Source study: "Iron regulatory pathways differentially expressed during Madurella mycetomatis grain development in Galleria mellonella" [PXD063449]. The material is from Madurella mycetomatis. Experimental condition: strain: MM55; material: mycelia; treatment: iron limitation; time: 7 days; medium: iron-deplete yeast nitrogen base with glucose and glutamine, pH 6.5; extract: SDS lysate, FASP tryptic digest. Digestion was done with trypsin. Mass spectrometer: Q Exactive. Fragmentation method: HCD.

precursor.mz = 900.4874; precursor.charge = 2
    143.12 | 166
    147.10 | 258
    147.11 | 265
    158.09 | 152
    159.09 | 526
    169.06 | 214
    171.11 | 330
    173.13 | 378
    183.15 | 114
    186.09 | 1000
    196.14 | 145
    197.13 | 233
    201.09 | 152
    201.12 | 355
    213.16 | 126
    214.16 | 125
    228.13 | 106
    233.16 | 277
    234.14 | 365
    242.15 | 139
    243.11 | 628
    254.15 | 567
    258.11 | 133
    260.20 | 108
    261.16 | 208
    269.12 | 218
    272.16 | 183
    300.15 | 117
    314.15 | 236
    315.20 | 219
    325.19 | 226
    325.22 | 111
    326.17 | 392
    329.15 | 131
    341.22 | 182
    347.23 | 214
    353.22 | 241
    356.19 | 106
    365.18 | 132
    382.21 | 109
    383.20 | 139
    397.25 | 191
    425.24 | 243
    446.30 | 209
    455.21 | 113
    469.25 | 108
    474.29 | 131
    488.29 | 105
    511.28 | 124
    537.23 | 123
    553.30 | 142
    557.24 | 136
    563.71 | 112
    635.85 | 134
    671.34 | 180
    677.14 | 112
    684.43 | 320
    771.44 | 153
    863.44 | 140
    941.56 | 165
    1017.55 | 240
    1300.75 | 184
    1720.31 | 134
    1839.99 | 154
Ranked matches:
1) NAGAWGLLNDQTLVLSK 99%
Molecular formula: C80H130N22O25
Bonds covered: 10 of 16
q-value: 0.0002
Measured neutral mass: 1798.960 Da
Fragment ions:
mz,ion
147.11,y1
234.14,y2
347.23,y3
446.30,y4
1017.55,y9
1300.75,y12
186.09,b2
243.11,b3
314.15,b4
557.24,b6
169.06,b2-NH3
158.09,a2
341.22,internal LLN
159.09,W immonium